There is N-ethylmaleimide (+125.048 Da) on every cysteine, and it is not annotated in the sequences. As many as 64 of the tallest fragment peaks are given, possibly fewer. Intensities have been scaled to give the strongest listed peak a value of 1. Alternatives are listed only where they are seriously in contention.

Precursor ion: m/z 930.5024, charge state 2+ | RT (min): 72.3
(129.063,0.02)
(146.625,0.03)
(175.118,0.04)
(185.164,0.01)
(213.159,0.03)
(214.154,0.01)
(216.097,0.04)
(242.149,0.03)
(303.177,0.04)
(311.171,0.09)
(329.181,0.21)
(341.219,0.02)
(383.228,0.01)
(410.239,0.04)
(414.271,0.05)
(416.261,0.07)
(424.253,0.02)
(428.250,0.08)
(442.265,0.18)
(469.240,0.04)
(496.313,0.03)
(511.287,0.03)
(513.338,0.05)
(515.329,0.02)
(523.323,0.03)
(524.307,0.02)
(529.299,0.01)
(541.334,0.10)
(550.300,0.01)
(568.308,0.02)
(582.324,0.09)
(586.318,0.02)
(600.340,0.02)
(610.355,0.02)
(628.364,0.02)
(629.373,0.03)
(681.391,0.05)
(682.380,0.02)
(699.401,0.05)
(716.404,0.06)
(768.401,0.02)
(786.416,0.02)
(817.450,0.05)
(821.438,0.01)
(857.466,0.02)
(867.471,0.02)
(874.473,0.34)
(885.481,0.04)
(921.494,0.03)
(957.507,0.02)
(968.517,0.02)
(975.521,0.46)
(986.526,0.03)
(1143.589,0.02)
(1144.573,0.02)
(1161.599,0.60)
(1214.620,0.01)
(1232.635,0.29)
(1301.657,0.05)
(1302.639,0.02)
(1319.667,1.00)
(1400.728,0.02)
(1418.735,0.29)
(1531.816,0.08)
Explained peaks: 175.118 [y(1)+]; 303.177 [y(2)+]; 416.261 [y(3)+]; 515.329 [y(4)+]; 629.373 [y(5)+]; 716.404 [y(6)+]; 817.450 [y(7)+]; 874.473 [y(8)+]; 975.521 [y(9)+]; 1161.599 [y(10)+]; 1232.635 [y(11)+]; 1319.667 [y(12)+]; 1418.735 [y(13)+]; 1531.816 [y(14)+]; 329.181 [b(3)+]; 442.265 [b(4)+]; 541.334 [b(5)+]; 628.364 [b(6)+]; 699.401 [b(7)+]; 885.481 [b(8)+]; 986.526 [b(9)+]; 957.507 [y(9)-H2O+]; 1143.589 [y(10)-H2O+]; 1144.573 [y(10)-NH3+]; 1301.657 [y(12)-H2O+]; 1302.639 [y(12)-NH3+]; 1400.728 [y(13)-H2O+]; 821.438 [y(15)-H2O++]; 311.171 [b(3)-H2O+]; 424.253 [b(4)-H2O+]; 523.323 [b(5)-H2O+]; 524.307 [b(5)-NH3+]; 610.355 [b(6)-H2O+]; 681.391 [b(7)-H2O+]; 682.380 [b(7)-NH3+]; 867.471 [b(8)-H2O+]; 968.517 [b(9)-H2O+]; 414.271 [a(4)+]; 513.338 [a(5)+]; 921.494 [p-H2O++]; 185.164 [int(LV-CO)]; 213.159 [int(LV)]; 214.154 [int(QL-CO)]; 216.097 [int(SQ)]; 242.149 [int(QL)]; 341.219 [int(QLV)]; 428.250 [int(SQLV)]
Top hit: LSQLVSAWTGTSNVLQR [99%]
Formula: C81H134N24O26
Intensity explained: 92%
Cleavages seen: 14 of 16
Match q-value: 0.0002
Precursor neutral mass: 1858.990 Da

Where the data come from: The study covers Yarrowia lipolytica and Rhodotorula toruloides. Sample conditions: strain: IFO0880; material: cells; method: label-free data-dependent acquisition, Orbitrap Fusion Lumos. The protein sample was treated with trypsin for digestion. Note that fragmentation was by HCD.